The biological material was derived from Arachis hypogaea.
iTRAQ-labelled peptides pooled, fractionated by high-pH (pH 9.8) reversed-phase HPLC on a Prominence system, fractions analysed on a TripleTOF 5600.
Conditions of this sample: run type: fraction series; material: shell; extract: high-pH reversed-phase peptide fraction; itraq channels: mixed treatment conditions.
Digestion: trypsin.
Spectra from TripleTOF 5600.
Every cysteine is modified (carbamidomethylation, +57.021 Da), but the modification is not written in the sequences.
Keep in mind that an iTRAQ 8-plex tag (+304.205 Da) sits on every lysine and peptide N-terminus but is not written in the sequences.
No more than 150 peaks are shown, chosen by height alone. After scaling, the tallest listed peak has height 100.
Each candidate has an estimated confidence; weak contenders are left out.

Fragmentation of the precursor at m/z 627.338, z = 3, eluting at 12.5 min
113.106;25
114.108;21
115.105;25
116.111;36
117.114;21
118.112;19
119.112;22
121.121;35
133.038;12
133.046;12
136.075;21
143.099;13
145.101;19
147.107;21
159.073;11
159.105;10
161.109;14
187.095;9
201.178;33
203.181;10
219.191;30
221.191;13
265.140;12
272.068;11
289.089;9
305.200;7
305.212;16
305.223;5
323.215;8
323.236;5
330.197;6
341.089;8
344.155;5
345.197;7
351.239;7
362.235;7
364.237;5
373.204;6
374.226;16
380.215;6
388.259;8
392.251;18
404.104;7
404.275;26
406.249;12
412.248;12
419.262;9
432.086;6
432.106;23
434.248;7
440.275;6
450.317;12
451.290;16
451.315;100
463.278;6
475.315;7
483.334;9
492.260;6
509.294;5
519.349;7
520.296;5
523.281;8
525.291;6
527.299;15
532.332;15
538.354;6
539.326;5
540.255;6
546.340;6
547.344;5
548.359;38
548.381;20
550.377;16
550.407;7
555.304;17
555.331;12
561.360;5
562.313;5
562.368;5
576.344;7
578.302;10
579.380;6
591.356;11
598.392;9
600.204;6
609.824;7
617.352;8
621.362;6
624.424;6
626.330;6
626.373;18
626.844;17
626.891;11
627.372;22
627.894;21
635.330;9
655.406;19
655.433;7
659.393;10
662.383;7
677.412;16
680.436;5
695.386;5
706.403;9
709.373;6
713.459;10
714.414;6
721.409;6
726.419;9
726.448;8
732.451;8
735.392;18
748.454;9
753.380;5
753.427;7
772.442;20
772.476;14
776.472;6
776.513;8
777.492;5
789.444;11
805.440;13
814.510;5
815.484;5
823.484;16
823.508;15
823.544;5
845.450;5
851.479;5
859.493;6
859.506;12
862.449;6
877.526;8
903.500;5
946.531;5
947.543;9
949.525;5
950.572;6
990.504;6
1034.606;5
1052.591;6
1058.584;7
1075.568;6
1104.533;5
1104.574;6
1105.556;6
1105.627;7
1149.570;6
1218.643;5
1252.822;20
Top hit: SADGLGTCTYVK, 99%
Mods: only the fixed ones
Theoretical neutral mass: 1878.9971 Da
Intensity explained: 26%
Bonds covered: 9 of 11
Residues whose order the peaks leave open: L5-G6, T7-C8
Fragment assignments: 113.106 tag reporter | 114.108 tag reporter | 115.105 tag reporter | 116.111 tag reporter | 117.114 tag reporter | 118.112 tag reporter | 119.112 tag reporter | 121.121 tag reporter | 136.075 imm(Y) | 305.212 tag ion | 392.251 b1 | 451.315 y1 | 463.278 b2 | 550.377 y2 | 578.302 b3 | 635.330 b4 | 709.373 y10²⁺ | 713.459 y3 | 805.440 b6 | 814.510 y4 | 1075.568 y6